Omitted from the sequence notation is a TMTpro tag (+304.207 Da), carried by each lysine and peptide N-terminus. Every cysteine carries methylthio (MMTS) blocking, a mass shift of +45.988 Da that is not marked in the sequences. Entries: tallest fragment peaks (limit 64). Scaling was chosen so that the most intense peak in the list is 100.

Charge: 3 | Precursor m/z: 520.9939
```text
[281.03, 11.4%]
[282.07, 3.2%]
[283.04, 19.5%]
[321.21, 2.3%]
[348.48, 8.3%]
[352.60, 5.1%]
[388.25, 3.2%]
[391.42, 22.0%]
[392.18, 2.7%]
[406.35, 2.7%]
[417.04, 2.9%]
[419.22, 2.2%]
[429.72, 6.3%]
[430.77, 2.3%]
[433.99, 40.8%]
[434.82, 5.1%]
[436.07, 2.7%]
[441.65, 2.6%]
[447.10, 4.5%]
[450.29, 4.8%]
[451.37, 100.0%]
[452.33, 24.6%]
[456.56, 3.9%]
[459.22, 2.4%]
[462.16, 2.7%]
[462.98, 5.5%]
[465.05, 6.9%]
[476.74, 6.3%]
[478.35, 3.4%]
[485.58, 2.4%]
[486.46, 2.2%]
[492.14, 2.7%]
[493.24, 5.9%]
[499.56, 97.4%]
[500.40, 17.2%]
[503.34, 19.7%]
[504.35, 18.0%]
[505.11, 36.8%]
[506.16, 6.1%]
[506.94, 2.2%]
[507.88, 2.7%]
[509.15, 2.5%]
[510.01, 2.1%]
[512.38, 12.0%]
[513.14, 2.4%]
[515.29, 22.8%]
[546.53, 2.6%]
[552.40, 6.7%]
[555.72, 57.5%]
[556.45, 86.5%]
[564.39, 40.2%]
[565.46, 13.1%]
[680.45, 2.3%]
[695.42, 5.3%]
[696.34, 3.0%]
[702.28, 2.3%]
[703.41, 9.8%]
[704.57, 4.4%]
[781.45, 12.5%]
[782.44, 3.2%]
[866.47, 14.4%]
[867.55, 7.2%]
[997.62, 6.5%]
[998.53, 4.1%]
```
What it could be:
- LATLYMLK (confidence 98%)
Elemental formula: C61[13C]14H127N11[15N]4O17S
Calculated mass: 1559.9606 Da
Precursor error: -0.5 ppm
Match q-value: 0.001
Species: Homo sapiens
Precursor neutral mass: 1559.960 Da
Residues whose order the peaks leave open: L1-L4
Fragment assignments:
283.04,y(2)++
348.48,y(3)++
429.72,y(4)++
433.99,b(5)++
451.37,y(1)
452.33,y(1) iso1
499.56,b(6)++
515.29,precursor-H2O+++
555.72,b(7)++
564.39,y(2)
565.46,y(2) iso1
695.42,y(3)
696.34,y(3) iso1
703.41,b(4)
704.57,b(4) iso1
866.47,b(5)
867.55,b(5) iso1
997.62,b(6)
998.53,b(6) iso1

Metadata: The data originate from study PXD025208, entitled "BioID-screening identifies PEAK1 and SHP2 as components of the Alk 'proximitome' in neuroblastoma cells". Material from Homo sapiens was analysed. Recorded for this sample: strain: neuroblastoma cell line expressing inducible ALK-BirA*; material: cells; extract: streptavidin pull-down of biotinylated proteins. Enzyme used for proteolysis: trypsin. Fragment spectra were generated by CID and measured on Orbitrap Fusion Lumos. Fragments were measured at unit resolution, so match them within 0.5 m/z.